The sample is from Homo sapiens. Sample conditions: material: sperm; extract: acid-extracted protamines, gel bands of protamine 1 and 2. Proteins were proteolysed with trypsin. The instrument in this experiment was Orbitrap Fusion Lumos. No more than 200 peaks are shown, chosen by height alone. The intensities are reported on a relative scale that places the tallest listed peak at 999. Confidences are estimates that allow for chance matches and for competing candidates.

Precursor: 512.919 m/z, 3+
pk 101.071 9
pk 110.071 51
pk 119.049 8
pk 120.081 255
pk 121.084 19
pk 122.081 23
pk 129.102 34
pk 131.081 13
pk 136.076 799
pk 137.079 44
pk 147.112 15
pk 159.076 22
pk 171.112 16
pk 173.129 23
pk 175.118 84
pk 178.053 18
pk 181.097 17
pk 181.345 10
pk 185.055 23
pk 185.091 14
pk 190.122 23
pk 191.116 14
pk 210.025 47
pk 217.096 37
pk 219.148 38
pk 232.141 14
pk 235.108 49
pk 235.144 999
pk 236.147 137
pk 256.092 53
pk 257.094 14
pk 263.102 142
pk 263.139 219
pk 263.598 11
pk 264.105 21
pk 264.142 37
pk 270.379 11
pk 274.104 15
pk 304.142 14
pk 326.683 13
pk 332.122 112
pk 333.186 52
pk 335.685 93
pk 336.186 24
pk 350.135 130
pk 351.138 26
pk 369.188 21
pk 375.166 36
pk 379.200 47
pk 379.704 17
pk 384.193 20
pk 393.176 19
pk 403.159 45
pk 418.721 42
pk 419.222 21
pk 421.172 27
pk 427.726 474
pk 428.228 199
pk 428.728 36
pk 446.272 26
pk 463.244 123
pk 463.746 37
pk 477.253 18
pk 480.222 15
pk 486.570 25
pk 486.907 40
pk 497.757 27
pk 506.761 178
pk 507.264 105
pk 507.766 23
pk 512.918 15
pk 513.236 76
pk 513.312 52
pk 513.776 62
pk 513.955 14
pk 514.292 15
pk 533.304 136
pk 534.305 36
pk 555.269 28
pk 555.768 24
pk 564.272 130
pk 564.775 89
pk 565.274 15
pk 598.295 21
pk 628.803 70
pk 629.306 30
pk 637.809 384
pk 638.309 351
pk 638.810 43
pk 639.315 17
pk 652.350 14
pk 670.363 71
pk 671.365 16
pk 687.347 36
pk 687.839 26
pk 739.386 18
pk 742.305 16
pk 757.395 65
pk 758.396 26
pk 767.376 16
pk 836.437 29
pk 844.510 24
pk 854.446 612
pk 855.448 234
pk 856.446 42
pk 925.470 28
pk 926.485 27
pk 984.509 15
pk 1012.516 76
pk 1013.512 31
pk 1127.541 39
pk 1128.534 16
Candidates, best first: {"YVFDSAPSHSISAR": "very high"}
Modified residues: none | Molecular formula: C68H101N19O22 | Calculated monoisotopic mass: 1535.7369 Da | Order not fixed by the main ion series: S12-A13
Ion assignments: 110.07 is imm H, 120.08 is imm F, 121.08 is imm F isotope, 131.08 is internal-SA-CO, 136.08 is imm Y, 137.08 is imm Y isotope, 159.08 is internal-SA, 175.12 is y1, 185.09 is internal-PS, 235.11 is internal-FD-CO, 235.14 is a2, 236.15 is a2 isotope, 256.09 is internal-DSA-H2O, 257.09 is internal-DSA-H2O isotope, 263.10 is internal-FD, 263.14 is b2, 264.11 is internal-FD isotope, 264.14 is b2 isotope, 274.10 is internal-DSA, 326.68 is y6-H2O 2+, 332.12 is internal-FDS-H2O, 333.19 is y3, 335.69 is y6 2+, 336.19 is y6 2+ isotope, 350.14 is internal-FDS, 351.14 is internal-FDS isotope, 379.20 is y7 2+, 379.70 is y7 2+ isotope, 418.72 is y8-H2O 2+, 419.22 is y8-H2O 2+ isotope, 421.17 is internal-FDSA, 427.73 is y8 2+, 428.23 is y8 2+ isotope, 428.73 is y8 2+ 2nd isotope, 446.27 is y4, 463.24 is y9 2+, 463.75 is y9 2+ isotope, 497.76 is y10-H2O 2+, 506.76 is y10 2+, 507.26 is y10 2+ isotope, 507.77 is y10 2+ 2nd isotope, 512.92 is precursor 3+, 533.30 is y5, 534.31 is y5 isotope, 555.27 is y11-H2O 2+, 555.77 is y11-H2O 2+ isotope, 564.27 is y11 2+, 564.78 is y11 2+ isotope, 565.27 is y11 2+ 2nd isotope, 628.80 is y12-H2O 2+, 629.31 is y12-H2O 2+ isotope, 637.81 is y12 2+, 638.31 is y12 2+ isotope, 638.81 is y12 2+ 2nd isotope, 639.32 is y12 2+ 3rd isotope, 652.35 is y6-H2O, 670.36 is y6, 671.37 is y6 isotope, 687.35 is y13 2+, 739.39 is y7-H2O, 757.40 is y7, 758.40 is y7 isotope, 836.44 is y8-H2O, 854.45 is y8, 855.45 is y8 isotope, 856.45 is y8 2nd isotope, 1012.52 is y10, 1013.51 is y10 isotope, 1127.54 is y11